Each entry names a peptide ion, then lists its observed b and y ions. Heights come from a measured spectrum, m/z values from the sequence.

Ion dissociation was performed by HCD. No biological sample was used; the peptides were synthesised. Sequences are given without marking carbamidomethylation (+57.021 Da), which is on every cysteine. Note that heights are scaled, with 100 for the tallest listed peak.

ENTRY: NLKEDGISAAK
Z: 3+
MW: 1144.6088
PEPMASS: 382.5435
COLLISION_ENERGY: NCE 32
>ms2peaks
MZ:147.113 | ab:44 | label:y1
MZ:188.613 | ab:8 | label:y4^2
MZ:218.150 | ab:55 | label:y2
MZ:228.134 | ab:4 | label:b2
MZ:289.187 | ab:24 | label:y3
MZ:376.219 | ab:100 | label:y4
MZ:459.748 | ab:4 | label:y9^2
MZ:485.272 | ab:2 | label:b4
MZ:489.303 | ab:4 | label:y5
MZ:516.290 | ab:2 | label:y10^2
MZ:546.325 | ab:6 | label:y6
MZ:657.320 | ab:14 | label:b6
MZ:661.352 | ab:5 | label:y7
MZ:790.394 | ab:7 | label:y8

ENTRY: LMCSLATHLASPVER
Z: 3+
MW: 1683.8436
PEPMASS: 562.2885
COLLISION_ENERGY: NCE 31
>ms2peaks
MZ:175.119 | ab:10 | label:y1
MZ:245.132 | ab:12 | label:b2
MZ:250.645 | ab:2 | label:y4^2
MZ:405.162 | ab:4 | label:b3
MZ:454.751 | ab:10 | label:y8^2
MZ:457.715 | ab:2 | label:b8^2
MZ:500.283 | ab:10 | label:y4
MZ:505.275 | ab:9 | label:y9^2
MZ:540.793 | ab:11 | label:y10^2
MZ:587.315 | ab:15 | label:y5
MZ:597.336 | ab:11 | label:y11^2
MZ:640.852 | ab:30 | label:y12^2
MZ:658.352 | ab:29 | label:y6
MZ:720.867 | ab:100 | label:y13^2
MZ:771.436 | ab:19 | label:y7
MZ:786.387 | ab:30 | label:y14^2
MZ:908.495 | ab:11 | label:y8
MZ:1009.543 | ab:9 | label:y9
MZ:1080.580 | ab:6 | label:y10
MZ:1193.664 | ab:1 | label:y11

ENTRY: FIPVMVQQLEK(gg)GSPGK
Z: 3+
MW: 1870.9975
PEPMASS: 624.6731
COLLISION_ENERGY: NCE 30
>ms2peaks
MZ:147.113 | ab:10 | label:y1
MZ:204.134 | ab:3 | label:y2
MZ:261.160 | ab:25 | label:b2
MZ:301.187 | ab:41 | label:y3
MZ:344.193 | ab:4 | label:y6^2
MZ:388.219 | ab:10 | label:y4
MZ:408.714 | ab:3 | label:y7^2
MZ:445.241 | ab:25 | label:y5
MZ:465.256 | ab:6 | label:y8^2
MZ:642.849 | ab:9 | label:y11^2
MZ:687.390 | ab:26 | label:b6
MZ:708.369 | ab:34 | label:y12^2
MZ:757.903 | ab:9 | label:y13^2
MZ:806.430 | ab:100 | label:y14^2
MZ:816.421 | ab:29 | label:y7
MZ:929.505 | ab:20 | label:y8
MZ:1057.564 | ab:16 | label:y9
MZ:1185.634 | ab:16 | label:b10
MZ:1284.691 | ab:9 | label:y11
MZ:1415.731 | ab:8 | label:y12

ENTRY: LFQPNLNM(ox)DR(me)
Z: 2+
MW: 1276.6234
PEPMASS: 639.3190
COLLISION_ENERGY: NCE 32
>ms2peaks
MZ:189.135 | ab:24 | label:y1
MZ:261.160 | ab:29 | label:b2
MZ:304.162 | ab:6 | label:y2
MZ:389.218 | ab:10 | label:b3
MZ:396.687 | ab:1 | label:y6^2
MZ:445.213 | ab:29 | label:y7^2
MZ:451.197 | ab:6 | label:y3
MZ:565.240 | ab:21 | label:y4
MZ:678.324 | ab:8 | label:y5
MZ:792.367 | ab:11 | label:y6
MZ:889.420 | ab:100 | label:y7
MZ:1017.478 | ab:7 | label:y8
MZ:1089.503 | ab:1 | label:b9

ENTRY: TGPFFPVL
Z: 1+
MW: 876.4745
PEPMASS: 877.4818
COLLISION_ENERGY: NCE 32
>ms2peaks
MZ:231.170 | ab:11 | label:y2
MZ:256.129 | ab:29 | label:b3
MZ:328.223 | ab:100 | label:y3
MZ:403.198 | ab:45 | label:b4
MZ:475.292 | ab:33 | label:y4
MZ:550.266 | ab:57 | label:b5
MZ:647.319 | ab:13 | label:b6
MZ:719.413 | ab:6 | label:y6

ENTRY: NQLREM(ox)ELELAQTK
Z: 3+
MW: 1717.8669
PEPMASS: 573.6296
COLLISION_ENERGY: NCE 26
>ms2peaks
MZ:147.113 | ab:3 | label:y1
MZ:243.109 | ab:23 | label:b2
MZ:248.160 | ab:8 | label:y2
MZ:280.674 | ab:2 | label:y5^2
MZ:356.193 | ab:3 | label:b3
MZ:376.219 | ab:5 | label:y3
MZ:394.690 | ab:3 | label:b6^2
MZ:401.737 | ab:3 | label:y7^2
MZ:447.256 | ab:19 | label:y4
MZ:459.211 | ab:16 | label:b7^2
MZ:512.294 | ab:3 | label:b4
MZ:515.753 | ab:4 | label:b8^2
MZ:560.340 | ab:38 | label:y5
MZ:580.274 | ab:5 | label:b9^2
MZ:636.816 | ab:2 | label:b10^2
MZ:641.337 | ab:3 | label:b5
MZ:682.348 | ab:24 | label:y11^2
MZ:689.383 | ab:57 | label:y6
MZ:738.890 | ab:100 | label:y12^2
MZ:788.372 | ab:3 | label:b6
MZ:802.467 | ab:11 | label:y7
MZ:802.919 | ab:9 | label:y13^2
MZ:917.415 | ab:13 | label:b7
MZ:931.509 | ab:4 | label:y8
MZ:1030.499 | ab:4 | label:b8
MZ:1159.541 | ab:2 | label:b9

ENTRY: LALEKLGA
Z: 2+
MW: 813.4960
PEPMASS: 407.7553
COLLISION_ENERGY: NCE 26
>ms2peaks
MZ:147.076 | ab:4 | label:y2
MZ:185.128 | ab:57 | label:b2
MZ:260.160 | ab:2 | label:y3
MZ:298.213 | ab:2 | label:b3
MZ:315.695 | ab:14 | label:y6^2
MZ:388.255 | ab:23 | label:y4
MZ:517.298 | ab:39 | label:y5
MZ:555.350 | ab:18 | label:b5
MZ:630.382 | ab:100 | label:y6
MZ:668.434 | ab:2 | label:b6
MZ:701.419 | ab:79 | label:y7

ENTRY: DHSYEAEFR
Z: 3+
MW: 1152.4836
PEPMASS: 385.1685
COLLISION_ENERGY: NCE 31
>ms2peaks
MZ:175.119 | ab:68 | label:y1
MZ:253.093 | ab:93 | label:b2
MZ:322.187 | ab:100 | label:y2
MZ:340.125 | ab:55 | label:b3
MZ:451.230 | ab:51 | label:y3
MZ:503.188 | ab:14 | label:b4
MZ:522.267 | ab:52 | label:y4
MZ:632.231 | ab:15 | label:b5

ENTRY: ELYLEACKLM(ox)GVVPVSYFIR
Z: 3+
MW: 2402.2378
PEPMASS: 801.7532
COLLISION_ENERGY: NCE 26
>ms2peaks
MZ:175.119 | ab:1 | label:y1
MZ:243.134 | ab:18 | label:b2
MZ:406.197 | ab:18 | label:b3
MZ:435.271 | ab:1 | label:y3
MZ:441.248 | ab:30 | label:y7^2
MZ:490.782 | ab:7 | label:y8^2
MZ:519.281 | ab:5 | label:b4
MZ:598.335 | ab:2 | label:y4
MZ:634.307 | ab:3 | label:b10^2
MZ:642.344 | ab:1 | label:y11^2
MZ:648.324 | ab:5 | label:b5
MZ:662.817 | ab:6 | label:b11^2
MZ:685.367 | ab:10 | label:y5
MZ:712.352 | ab:9 | label:b12^2
MZ:719.361 | ab:3 | label:b6
MZ:761.886 | ab:2 | label:b13^2
MZ:762.934 | ab:4 | label:y13^2
MZ:784.435 | ab:4 | label:y6
MZ:842.949 | ab:7 | label:y14^2
MZ:878.468 | ab:19 | label:y15^2
MZ:881.488 | ab:100 | label:y7
MZ:942.989 | ab:26 | label:y16^2
MZ:980.556 | ab:20 | label:y8
MZ:999.531 | ab:20 | label:y17^2
MZ:1007.487 | ab:1 | label:b8
MZ:1079.625 | ab:1 | label:y9
MZ:1081.063 | ab:15 | label:y18^2
MZ:1120.571 | ab:2 | label:b9
MZ:1136.646 | ab:7 | label:y10
MZ:1267.606 | ab:1 | label:b10
MZ:1283.682 | ab:2 | label:y11
MZ:1324.628 | ab:2 | label:b11
MZ:1396.766 | ab:1 | label:y12
MZ:1423.696 | ab:2 | label:b12
MZ:1522.764 | ab:3 | label:b13

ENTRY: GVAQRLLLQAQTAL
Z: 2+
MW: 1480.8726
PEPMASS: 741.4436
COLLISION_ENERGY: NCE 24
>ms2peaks
MZ:203.139 | ab:10 | label:y2
MZ:228.134 | ab:10 | label:b3
MZ:304.187 | ab:29 | label:y3
MZ:356.193 | ab:10 | label:b4
MZ:432.245 | ab:14 | label:y4
MZ:490.306 | ab:10 | label:b9^2
MZ:503.282 | ab:19 | label:y5
MZ:512.294 | ab:10 | label:b5
MZ:525.825 | ab:24 | label:b10^2
MZ:589.854 | ab:43 | label:b11^2
MZ:640.378 | ab:100 | label:b12^2
MZ:675.896 | ab:33 | label:b13^2
MZ:738.462 | ab:48 | label:b7
MZ:744.425 | ab:19 | label:y7
MZ:851.546 | ab:57 | label:b8
MZ:979.605 | ab:76 | label:b9
MZ:1050.642 | ab:52 | label:b10
MZ:1178.700 | ab:43 | label:b11
MZ:1279.748 | ab:10 | label:b12